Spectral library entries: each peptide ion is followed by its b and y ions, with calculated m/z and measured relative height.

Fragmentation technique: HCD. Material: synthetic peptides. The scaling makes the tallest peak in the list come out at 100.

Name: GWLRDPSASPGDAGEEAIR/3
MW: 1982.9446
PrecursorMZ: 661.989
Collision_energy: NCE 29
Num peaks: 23
175.119 4 y1
244.108 6 b2
359.240 3 y3
442.225 3 b8++
485.741 7 b9++
488.283 7 y4
507.746 100 y10++
513.293 1 b4
534.267 2 b10++
551.262 13 y11++
617.325 5 y5
628.320 6 b5
674.347 29 y6
745.384 18 y7
812.405 5 b7
814.387 2 y16++
860.411 13 y8
870.929 4 y17++
883.442 21 b8
917.432 26 y9
970.474 50 b9
1014.485 40 y10
1101.517 3 y11

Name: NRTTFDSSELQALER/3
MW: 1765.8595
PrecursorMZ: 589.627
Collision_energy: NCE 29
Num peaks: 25
175.119 12 y1
304.162 16 y2
308.674 2 y5++
365.216 8 y6++
368.175 8 b6++
372.199 2 b3
411.691 5 b7++
417.246 33 y3
473.247 15 b4
488.283 85 y4
519.728 3 b9++
576.270 3 b10++
616.341 100 y5
620.315 19 b5
640.299 3 b11++
675.818 6 b12++
729.425 58 y6
735.342 38 b6
822.374 30 b7
858.468 25 y7
909.406 19 b8
945.500 12 y8
1032.532 7 y9
1038.449 79 b9
1151.533 15 b10

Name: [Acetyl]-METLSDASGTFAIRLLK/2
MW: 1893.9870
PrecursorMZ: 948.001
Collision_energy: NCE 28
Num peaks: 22
147.113 18 y1
303.101 35 b2
404.149 100 b3
517.233 64 b4
529.382 29 y4
588.859 30 y11++
604.265 11 b5
642.466 9 y5
689.888 20 y13++
713.503 9 y6
746.430 20 y14++
790.329 10 b7
796.954 28 y15++
860.572 21 y7
861.475 26 y16++
961.619 7 y8
1018.641 52 y9
1105.673 59 y10
1176.710 34 y11
1291.737 41 y12
1378.769 93 y13
1491.853 20 y14

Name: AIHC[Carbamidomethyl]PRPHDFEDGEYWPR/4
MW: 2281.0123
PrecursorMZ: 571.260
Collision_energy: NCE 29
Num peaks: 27
136.589 2 y2++
175.119 15 y1
185.128 3 b2
229.629 4 y3++
272.172 82 y2
311.161 24 y4++
322.187 18 b3
362.175 3 b9+++
454.212 10 b11+++
458.251 78 y3
482.218 10 b4
492.554 18 b12+++
511.561 14 b13+++
542.759 22 b9++
616.293 11 b10++
621.314 100 y4
654.285 3 y15+++
680.814 16 b11++
699.971 8 y16+++
735.372 3 b6
738.328 29 b12++
750.357 17 y5
766.839 61 b13++
807.378 13 y6
831.360 85 b14++
912.892 16 b15++
922.405 9 y7

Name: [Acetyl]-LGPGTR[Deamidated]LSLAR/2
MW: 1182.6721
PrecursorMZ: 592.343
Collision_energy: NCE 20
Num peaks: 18
175.119 2 y1
213.123 2 b2
246.156 5 y2
310.176 2 b3
359.240 4 y3
367.198 2 b4
446.272 9 y4
468.245 5 b5
486.285 49 y9++
514.796 100 y10++
559.356 8 y5
625.330 1 b6
716.441 5 y6
738.414 4 b7
817.489 3 y7
874.510 2 y8
971.563 2 y9
1028.585 3 y10

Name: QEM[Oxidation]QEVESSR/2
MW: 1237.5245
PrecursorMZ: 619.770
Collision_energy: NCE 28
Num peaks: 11
175.119 11 y1
258.108 36 b2
262.151 13 y2
349.183 64 y3
405.144 46 b3
478.226 100 y4
491.219 18 y8++
577.294 86 y5
706.337 71 y6
834.395 65 y7
981.431 18 y8

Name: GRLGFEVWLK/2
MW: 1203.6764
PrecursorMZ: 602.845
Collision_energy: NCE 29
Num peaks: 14
147.113 53 y1
214.130 3 b2
260.197 45 y2
380.211 7 b7++
446.276 17 y3
473.251 15 b8++
529.793 8 b9++
545.345 8 y4
660.346 35 b6
759.415 88 b7
878.477 4 y7
945.494 100 b8
991.561 8 y8
1058.578 67 b9

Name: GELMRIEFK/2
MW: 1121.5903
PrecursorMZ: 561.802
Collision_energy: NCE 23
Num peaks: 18
147.113 24 y1
187.071 10 b2
294.181 100 y2
300.155 7 b3
412.228 1 y6++
415.215 2 b7++
423.224 4 y3
468.770 39 y7++
488.750 3 b8++
533.292 5 y8++
536.308 4 y4
587.297 5 b5
692.409 5 y5
700.381 6 b6
823.449 10 y6
829.424 97 b7
936.534 8 y7
976.492 30 b8

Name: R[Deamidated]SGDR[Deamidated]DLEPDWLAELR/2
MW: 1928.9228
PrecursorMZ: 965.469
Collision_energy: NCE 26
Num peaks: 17
175.119 5 y1
245.124 2 b2
288.203 6 y2
417.173 3 b4
417.246 6 y3
488.283 12 y4
601.367 10 y5
689.285 1 b6
787.446 9 y6
886.926 4 y15++
902.473 4 y7
931.412 4 b8
999.526 100 y8
1128.568 28 y9
1241.652 12 y10
1356.679 16 y11
1513.765 1 y12

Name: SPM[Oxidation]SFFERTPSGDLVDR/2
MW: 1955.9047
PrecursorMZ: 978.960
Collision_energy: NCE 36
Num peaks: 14
175.119 100 y1
185.092 8 b2
290.146 8 y2
389.214 4 y3
502.298 92 y4
558.294 23 y10++
566.228 3 b5
674.347 3 y6
728.314 2 b13++
769.884 13 y13++
813.400 17 y14++
858.432 41 y8
959.479 19 y9
1455.621 8 b13

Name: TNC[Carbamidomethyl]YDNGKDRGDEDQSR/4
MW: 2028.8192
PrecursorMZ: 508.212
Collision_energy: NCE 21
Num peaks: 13
216.098 18 b2
376.129 2 b3
390.210 1 y3
459.543 8 y12+++
497.885 6 y13+++
509.204 23 b13+++
539.231 1 y9++
552.240 22 y14+++
605.583 100 y15+++
643.598 26 y16+++
654.219 1 b5
688.811 1 y12++
746.325 1 y13++

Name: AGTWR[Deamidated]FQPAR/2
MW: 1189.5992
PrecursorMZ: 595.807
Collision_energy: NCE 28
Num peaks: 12
175.119 7 y1
230.114 8 b3
246.156 2 y2
343.209 52 y3
416.193 7 b4
471.267 25 y4
481.254 8 y7++
531.778 3 y8++
618.336 100 y5
775.421 29 y6
945.458 3 b8
961.500 11 y7